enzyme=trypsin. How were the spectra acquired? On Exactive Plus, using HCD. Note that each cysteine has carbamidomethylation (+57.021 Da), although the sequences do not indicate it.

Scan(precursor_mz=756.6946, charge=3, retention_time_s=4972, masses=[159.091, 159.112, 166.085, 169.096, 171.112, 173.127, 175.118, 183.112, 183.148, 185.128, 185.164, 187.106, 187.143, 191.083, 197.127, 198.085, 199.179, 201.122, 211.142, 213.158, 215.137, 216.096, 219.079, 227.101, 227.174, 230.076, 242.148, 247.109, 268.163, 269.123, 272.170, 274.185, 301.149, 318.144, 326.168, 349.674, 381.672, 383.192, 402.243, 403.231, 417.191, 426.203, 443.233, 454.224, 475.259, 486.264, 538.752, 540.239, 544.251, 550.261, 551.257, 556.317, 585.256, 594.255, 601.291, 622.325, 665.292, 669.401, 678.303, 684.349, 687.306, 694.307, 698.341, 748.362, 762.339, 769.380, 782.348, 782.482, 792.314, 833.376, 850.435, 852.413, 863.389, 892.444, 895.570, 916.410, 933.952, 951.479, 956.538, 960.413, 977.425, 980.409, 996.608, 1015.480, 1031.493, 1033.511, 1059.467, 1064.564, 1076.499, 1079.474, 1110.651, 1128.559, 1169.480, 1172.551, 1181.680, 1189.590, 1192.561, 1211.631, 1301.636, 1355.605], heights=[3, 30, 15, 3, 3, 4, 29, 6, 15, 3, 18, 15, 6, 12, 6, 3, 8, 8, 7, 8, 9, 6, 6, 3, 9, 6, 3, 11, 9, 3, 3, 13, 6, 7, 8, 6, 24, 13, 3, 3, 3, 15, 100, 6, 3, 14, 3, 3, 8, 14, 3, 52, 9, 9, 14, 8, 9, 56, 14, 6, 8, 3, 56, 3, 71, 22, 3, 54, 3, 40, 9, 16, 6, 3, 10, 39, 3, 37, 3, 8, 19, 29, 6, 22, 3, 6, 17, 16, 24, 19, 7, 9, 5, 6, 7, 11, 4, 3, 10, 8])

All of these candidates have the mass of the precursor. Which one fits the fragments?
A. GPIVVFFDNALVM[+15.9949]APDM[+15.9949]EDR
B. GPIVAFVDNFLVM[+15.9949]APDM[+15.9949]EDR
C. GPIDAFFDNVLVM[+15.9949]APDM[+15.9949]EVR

C - GPIDAFFDNVLVM[+15.9949]APDM[+15.9949]EVR. The b and y ion matches total 2 for A, 4 for B and 22 for C.

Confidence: 99%
Peak labels: 762.339 -> y6+; 698.341 -> y6-CH4SO+; 833.376 -> y7+; 916.410 -> y8-CH4SO+; 175.118 -> y1+; 980.409 -> y8+; 1076.499 -> b10+; 381.672 -> y6++; 1015.480 -> y9-CH4SO+; 769.380 -> y7-CH4SO+; 977.425 -> b9+; 1079.474 -> y9+; 1059.467 -> b10-NH3+; 601.291 -> b6+; 486.264 -> y4-CH4SO+; 550.261 -> y4+; 274.185 -> y2+; 383.192 -> b4+; 1189.590 -> b11+; 268.163 -> b3+; 1128.559 -> y10-CH4SO+; 665.292 -> y5+; 960.413 -> b9-NH3+; 326.168 -> internal PID; 318.144 -> internal VM[+15.9949]A; 863.389 -> b8+; 454.224 -> b5+; 1172.551 -> b11-NH3+; 349.674 -> y6-CH4SO++; 1192.561 -> y10+; 540.239 -> y9++; 403.231 -> y3+; 748.362 -> b7+; 417.191 -> y7++